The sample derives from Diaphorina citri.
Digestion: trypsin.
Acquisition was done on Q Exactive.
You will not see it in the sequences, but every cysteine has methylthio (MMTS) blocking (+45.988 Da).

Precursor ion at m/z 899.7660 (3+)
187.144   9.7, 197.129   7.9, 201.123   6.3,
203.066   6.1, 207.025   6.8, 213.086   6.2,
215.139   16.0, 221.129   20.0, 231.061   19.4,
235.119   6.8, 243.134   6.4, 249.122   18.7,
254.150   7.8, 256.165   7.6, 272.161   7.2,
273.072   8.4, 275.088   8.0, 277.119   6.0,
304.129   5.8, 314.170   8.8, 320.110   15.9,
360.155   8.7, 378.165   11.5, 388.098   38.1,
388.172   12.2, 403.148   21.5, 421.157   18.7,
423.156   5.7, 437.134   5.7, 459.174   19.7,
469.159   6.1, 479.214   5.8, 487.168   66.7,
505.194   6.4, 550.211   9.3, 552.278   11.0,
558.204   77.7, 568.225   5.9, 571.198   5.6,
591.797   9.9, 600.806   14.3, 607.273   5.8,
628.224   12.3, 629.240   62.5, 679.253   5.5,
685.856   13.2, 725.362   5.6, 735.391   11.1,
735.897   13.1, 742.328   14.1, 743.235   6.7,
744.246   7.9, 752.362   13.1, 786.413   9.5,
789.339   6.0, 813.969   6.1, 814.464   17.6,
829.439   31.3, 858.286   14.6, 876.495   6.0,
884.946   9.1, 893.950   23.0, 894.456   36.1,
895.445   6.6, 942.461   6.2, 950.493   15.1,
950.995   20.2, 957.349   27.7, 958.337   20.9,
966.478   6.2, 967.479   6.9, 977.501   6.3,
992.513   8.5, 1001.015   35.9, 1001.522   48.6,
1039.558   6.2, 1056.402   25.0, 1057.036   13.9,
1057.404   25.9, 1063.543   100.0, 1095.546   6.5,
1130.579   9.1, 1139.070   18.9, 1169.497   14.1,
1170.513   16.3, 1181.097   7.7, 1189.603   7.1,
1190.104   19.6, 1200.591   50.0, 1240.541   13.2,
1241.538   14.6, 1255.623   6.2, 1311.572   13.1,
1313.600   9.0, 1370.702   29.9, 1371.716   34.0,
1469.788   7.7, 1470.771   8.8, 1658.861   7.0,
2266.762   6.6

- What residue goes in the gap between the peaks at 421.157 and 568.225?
  Taking the difference yields 147.068, in agreement with phenylalanine (F), residue mass 147.068.

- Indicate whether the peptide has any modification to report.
  No modification to report.

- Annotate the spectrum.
  y4 (552.278) | y6 (752.362) | y8 (966.478) | y9 (1063.543) | y10 (1200.591) | y10^2 (600.806) | y12 (1370.702) | y12^2 (685.856) | y13 (1469.788) | y13^2 (735.391) | y15^2 (829.439) | y16^2 (893.950) | y17^2 (950.493) | y18^2 (1001.015) | y20^2 (1139.070) | y21^2 (1189.603) | b2 (207.025) | b3 (320.110) | b4 (421.157) | b5 (568.225) | y10-18^2 (591.797) | y16-18^2 (884.946) | y18-17^2 (992.513) | y19-17^2 (1057.036) | y21-17^2 (1181.097) | b4-18 (403.148) | b5-18 (550.211) | b6-18 (679.253) | internal GLT-18 (254.150) | internal GLT (272.161) | internal LAE (314.170) | internal TFE-18 (360.155) | internal TFE (378.165) | internal TFET (479.214) | y13^2+i (735.897) | y16^2+i (894.456) | y17^2+i (950.995) | y8+i (967.479) | y18^2+i (1001.522) | y21^2+i (1190.104) | y12+i (1371.716)

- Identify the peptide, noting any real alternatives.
  CGLTFETLESTVGIHPTLAEEFTR
Match confidence: 99%